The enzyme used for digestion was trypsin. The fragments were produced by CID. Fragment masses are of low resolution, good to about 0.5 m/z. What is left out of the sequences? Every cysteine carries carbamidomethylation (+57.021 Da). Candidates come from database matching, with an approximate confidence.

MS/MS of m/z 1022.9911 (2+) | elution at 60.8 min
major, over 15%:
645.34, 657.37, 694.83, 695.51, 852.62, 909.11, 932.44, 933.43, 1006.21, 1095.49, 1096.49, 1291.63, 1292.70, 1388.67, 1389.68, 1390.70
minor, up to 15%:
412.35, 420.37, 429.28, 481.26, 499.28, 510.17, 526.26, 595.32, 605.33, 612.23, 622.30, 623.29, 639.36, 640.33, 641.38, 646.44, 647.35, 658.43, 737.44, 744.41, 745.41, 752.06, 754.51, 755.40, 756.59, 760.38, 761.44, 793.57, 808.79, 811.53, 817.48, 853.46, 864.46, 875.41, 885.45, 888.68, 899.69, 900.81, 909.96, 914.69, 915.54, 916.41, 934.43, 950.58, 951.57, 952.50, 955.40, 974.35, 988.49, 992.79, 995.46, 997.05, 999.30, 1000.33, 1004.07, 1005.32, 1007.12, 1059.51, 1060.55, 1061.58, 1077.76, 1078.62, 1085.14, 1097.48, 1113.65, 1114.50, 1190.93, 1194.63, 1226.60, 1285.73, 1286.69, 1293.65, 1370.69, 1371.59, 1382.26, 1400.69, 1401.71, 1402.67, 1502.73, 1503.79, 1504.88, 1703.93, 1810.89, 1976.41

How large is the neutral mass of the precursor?
That works out to 2043.968 Da: (m/z − 1.00728) × 2.

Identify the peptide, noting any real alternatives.
* EVISNNPPVYGDDPQTTAK | high, 99%

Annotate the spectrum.
1388.67 y13, 1389.68 y13 13C, 932.44 y9, 1095.49 y10, 1096.49 y10 13C, 933.43 y9 13C, 645.34 y6, 694.83 y13(2+), 852.62 y16(2+), 657.37 b6, 909.11 y17(2+), 1291.63 y12, 1292.70 y12 13C, 640.33 b6-17, 1502.73 y14, 752.06 y14(2+), 760.38 y7, 639.36 b6-18, 1503.79 y14 13C, 1400.69 b13, 1113.65 b10, 950.58 b9, 1401.71 b13 13C, 875.41 y8, 1114.50 b10 13C, 658.43 b6 13C, 641.38 b6-17 13C, 737.44 b7-17, 754.51 b7, 1703.93 y16, 1194.63 y11, 1285.73 b12, 1371.59 y13-17, 420.37 y4, 761.44 y7 13C, 526.26 b5-17, 429.28 b4, 1810.89 b17-17, 1370.69 y13-18

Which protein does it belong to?
Cadherin-87A (CGI_10025806, K1Q4S5), residues 348 to 366.